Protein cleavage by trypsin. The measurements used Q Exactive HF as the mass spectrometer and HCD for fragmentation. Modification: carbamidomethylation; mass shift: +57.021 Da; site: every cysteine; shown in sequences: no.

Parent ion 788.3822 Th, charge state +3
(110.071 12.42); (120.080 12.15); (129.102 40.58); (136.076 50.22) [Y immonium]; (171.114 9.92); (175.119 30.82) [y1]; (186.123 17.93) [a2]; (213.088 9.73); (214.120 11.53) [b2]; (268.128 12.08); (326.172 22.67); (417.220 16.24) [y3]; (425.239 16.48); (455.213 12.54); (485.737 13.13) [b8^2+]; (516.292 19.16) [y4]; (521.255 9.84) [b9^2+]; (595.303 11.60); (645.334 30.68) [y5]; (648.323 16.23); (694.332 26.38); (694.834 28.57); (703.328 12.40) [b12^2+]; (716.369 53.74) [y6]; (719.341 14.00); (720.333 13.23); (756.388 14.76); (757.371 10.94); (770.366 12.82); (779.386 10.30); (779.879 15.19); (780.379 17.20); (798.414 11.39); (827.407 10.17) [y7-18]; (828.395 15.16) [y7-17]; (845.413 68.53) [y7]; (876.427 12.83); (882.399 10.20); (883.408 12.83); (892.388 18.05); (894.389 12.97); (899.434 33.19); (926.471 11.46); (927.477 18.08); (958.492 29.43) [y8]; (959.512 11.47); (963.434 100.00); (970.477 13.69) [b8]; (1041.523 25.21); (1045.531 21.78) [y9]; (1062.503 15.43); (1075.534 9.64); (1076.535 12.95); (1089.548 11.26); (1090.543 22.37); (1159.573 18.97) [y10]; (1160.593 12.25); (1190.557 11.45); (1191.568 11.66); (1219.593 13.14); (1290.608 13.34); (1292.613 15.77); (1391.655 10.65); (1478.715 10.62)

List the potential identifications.
1. NVKPECLEAYNSLEAEVQNR [very high, 99%]

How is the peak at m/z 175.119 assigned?
m/z 175.119 = y1; the last residue (R), charge 1+.